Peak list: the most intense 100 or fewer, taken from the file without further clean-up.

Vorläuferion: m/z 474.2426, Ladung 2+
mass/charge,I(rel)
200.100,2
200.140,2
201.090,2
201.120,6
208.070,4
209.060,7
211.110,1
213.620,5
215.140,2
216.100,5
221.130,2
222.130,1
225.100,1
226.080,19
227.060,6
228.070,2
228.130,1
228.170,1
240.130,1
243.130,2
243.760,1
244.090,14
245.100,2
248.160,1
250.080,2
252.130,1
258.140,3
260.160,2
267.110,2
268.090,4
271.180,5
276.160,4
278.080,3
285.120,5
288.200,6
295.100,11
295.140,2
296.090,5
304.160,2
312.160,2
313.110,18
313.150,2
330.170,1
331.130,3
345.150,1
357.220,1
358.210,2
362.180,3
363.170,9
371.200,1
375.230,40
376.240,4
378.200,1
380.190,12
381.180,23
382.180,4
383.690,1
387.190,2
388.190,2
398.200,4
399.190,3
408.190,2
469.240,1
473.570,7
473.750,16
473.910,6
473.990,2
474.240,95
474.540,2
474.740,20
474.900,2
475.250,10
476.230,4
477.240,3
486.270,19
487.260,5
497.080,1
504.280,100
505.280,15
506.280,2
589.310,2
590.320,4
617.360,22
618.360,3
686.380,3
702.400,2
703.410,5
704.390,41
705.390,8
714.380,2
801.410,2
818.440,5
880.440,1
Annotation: y2 +LR = 288.20; y3 +S = 375.23; y4 +E = 504.28; y5 +I = 617.36; y6 +S = 704.39; y7 +N = 818.44; b2 +EN = 244.09; b3 +S = 331.13; y2-NH3 = 271.18; y3-H2O = 357.22; y3-NH3 = 358.21; y4-H2O = 486.27; y4-NH3 = 487.26; y6-H2O = 686.38; y7-NH3 = 801.41; b2-H2O = 226.08; b3-H2O = 313.11; a2 = 216.10; precursor 2+ = 474.24; precursor 2+ M+1 = 474.74; y4 M+1 = 505.28; y4 M+2 = 506.28; y5 M+1 = 618.36; y6 M+1 = 705.39
Peptide call: ENSIESLR (confidence 99%)
Modified residues: none | Precursor error: -1.4 ppm | Backbone bonds with an ion: 6 of 7 | Species: Rattus norvegicus | Neutral mass: 946.471 Da | Cleavage: one end was not made by the enzyme | Order taken from the database: L7-R8

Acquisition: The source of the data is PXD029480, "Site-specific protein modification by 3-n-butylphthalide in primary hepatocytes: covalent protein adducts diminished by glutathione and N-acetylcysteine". Sample from Rattus norvegicus. The study compares the hepatotoxicity of 3-n-butylphthalide and its major metabolites in primary human and rat hepatocytes, and maps covalent protein adducts formed by the reactive metabolite 3-OH-NBP. It also tests whether glutathione or N-acetylcysteine reduces these adducts. The single deposited run appears to be a control sample from rat hepatocytes. For digestion, trypsin was used. The experiment used Q Exactive HF-X as its mass spectrometer.